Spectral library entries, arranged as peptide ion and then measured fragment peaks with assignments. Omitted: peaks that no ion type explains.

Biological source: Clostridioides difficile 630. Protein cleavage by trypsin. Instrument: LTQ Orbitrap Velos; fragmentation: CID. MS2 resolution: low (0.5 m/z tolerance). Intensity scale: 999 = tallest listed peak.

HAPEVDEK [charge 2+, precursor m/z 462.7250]
(147.12) 50 (y1)
(181.09) 93 (a2)
(209.09) 385 (b2)
(258.15) 227 (y2-H2O)
(276.17) 302 (y2)
(288.20) 30 (b3-H2O)
(391.21) 24 (y3)
(417.26) 28 (b4-H2O)
(435.26) 79 (b4)
(453.93) 399 (prec-H2O^2)
(490.31) 57 (y4)
(534.41) 28 (b5)
(649.33) 699 (b6)
(650.34) 142 (b6 iso1)
(716.38) 999 (y6)
(717.40) 217 (y6 iso1)
(778.41) 77 (b7)
(779.43) 28 (b7 iso1)
(787.45) 111 (y7)
(788.53) 32 (y7 iso1)
Probability: 99%